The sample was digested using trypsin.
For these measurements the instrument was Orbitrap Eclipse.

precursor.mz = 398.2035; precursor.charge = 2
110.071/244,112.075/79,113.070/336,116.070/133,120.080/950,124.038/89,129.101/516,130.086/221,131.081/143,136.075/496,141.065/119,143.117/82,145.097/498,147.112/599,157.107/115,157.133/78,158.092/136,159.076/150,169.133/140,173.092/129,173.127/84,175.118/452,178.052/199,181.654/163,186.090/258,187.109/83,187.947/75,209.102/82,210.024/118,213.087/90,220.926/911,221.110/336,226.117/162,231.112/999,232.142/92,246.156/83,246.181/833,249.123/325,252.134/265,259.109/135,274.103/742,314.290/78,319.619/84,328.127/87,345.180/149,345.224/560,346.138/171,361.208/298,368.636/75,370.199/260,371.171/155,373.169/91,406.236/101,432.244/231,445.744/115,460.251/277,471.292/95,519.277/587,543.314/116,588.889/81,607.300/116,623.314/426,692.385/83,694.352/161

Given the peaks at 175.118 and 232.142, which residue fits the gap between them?
They sit 57.024 apart, and that matches glycine (G) (residue mass 57.021).

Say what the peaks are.
136.075 -> imm. Y, 145.097 -> a2, 157.107 -> y1-H2O, 158.092 -> y1-NH3, 173.092 -> b2, 175.118 -> y1, 232.142 -> y2, 345.224 -> y3, 460.251 -> y4, 623.314 -> y5, 694.352 -> y6

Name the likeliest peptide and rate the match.
TAYDLGR
Certainty: 99%